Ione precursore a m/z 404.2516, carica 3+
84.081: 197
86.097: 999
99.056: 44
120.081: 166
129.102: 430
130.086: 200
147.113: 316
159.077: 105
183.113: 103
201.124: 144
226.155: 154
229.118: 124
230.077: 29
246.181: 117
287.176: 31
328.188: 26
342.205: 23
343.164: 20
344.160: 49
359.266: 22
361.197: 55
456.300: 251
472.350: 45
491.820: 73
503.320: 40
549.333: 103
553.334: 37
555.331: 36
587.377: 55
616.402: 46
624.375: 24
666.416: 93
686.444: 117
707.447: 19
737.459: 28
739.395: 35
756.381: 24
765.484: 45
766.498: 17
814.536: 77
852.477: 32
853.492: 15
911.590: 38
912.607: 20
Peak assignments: 147.113 is y_1 | 246.181 is y_2 | 359.266 is y_3 | 472.350 is y_4 | 587.377 is y_5 | 686.444 is y_6 | 814.536 is y_7 | 911.590 is y_8 | 456.300 is y_8++ | 491.820 is y_9++ | 549.333 is y_10++ | 229.118 is b_2 | 624.375 is b_6 | 739.395 is b_7 | 852.477 is b_8 | 129.102 is y_1-H2O | 130.086 is y_1-NH3 | 361.197 is b_7-H2O++ | 201.124 is a_2 | 226.155 is PK internal | 328.188 is VDL internal | 342.205 is DLL internal | 553.334 is PKVDL internal | 666.416 is PKVDLL internal | 84.081 is imm(K-NH3) | 86.097 is imm(L/I)
Proposed sequence: LDAPKVDLLVK (secure)
Modifications: none
Mass error: -0.3 ppm
Explained intensity: 82%
Bonds covered: 10 of 10
Order not fixed by the main ion series: none

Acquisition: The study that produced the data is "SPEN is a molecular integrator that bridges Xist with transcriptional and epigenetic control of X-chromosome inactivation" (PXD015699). The sample was prepared from Mus musculus. Sample conditions: material: nuclear extract; extract: GFP-trap immunoprecipitate. Digestion was done with trypsin. Fragment spectra were generated by HCD and measured on Q Exactive HF-X.